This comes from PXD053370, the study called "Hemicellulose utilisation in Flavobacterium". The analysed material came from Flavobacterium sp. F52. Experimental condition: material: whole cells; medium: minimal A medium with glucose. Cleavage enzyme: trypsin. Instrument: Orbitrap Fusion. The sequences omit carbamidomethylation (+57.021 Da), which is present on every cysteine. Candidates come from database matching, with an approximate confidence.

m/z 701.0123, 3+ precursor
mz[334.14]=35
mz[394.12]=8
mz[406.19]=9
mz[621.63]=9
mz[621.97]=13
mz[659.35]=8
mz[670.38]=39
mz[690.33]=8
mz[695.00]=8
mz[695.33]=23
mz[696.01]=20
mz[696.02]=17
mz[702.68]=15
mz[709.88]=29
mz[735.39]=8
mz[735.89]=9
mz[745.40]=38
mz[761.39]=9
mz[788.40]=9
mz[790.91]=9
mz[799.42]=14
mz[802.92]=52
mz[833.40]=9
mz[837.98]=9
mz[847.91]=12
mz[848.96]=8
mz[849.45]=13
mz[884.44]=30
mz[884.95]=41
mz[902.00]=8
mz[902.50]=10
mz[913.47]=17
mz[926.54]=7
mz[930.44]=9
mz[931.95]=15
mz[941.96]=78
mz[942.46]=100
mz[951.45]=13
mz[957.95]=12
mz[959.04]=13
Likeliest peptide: AFDYDATDYLQKPIAVDR
Confidence in the match: very likely
PTMs: none
Chemical formula: C95H141N23O31
Mass error: -0.6 ppm
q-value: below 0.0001
Peak annotations:
mz[334.14]=35 (b3)
mz[394.12]=8 (int(DYD))
mz[406.19]=9 (?)
mz[621.63]=9 (?)
mz[621.97]=13 (?)
mz[659.35]=8 (y11 2+)
mz[670.38]=39 (y6)
mz[690.33]=8 (?)
mz[695.00]=8 (prec-H2O 3+)
mz[695.33]=23 (prec-NH3 3+)
mz[696.01]=20 (?)
mz[696.02]=17 (?)
mz[702.68]=15 (?)
mz[709.88]=29 (y12 2+)
mz[735.39]=8 (?)
mz[735.89]=9 (?)
mz[745.40]=38 (y13 2+)
mz[761.39]=9 (?)
mz[788.40]=9 (?)
mz[790.91]=9 (?)
mz[799.42]=14 (?)
mz[802.92]=52 (y14 2+)
mz[833.40]=9 (?)
mz[837.98]=9 (?)
mz[847.91]=12 (b15-H2O 2+)
mz[848.96]=8 (?)
mz[849.45]=13 (?)
mz[884.44]=30 (y15 2+)
mz[884.95]=41 (y15 2+ M+1)
mz[902.00]=8 (?)
mz[902.50]=10 (?)
mz[913.47]=17 (?)
mz[926.54]=7 (y8)
mz[930.44]=9 (?)
mz[931.95]=15 (?)
mz[941.96]=78 (y16 2+)
mz[942.46]=100 (y16 2+ M+1)
mz[951.45]=13 (?)
mz[957.95]=12 (?)
mz[959.04]=13 (?)